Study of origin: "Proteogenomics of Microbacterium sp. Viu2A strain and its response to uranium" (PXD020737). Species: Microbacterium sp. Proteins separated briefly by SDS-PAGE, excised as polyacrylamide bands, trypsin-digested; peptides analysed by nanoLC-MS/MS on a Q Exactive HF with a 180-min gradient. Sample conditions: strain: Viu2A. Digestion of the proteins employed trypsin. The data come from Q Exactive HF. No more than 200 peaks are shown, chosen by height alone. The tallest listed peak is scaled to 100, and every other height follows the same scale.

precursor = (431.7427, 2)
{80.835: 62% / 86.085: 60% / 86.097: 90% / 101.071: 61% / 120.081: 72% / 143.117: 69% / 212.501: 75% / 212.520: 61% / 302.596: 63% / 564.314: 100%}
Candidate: GAGIELFR
Probability: 0.60
Annotation:
- 86.097: immonium L/I
- 101.071: a2
- 120.081: immonium F
- 564.314: y4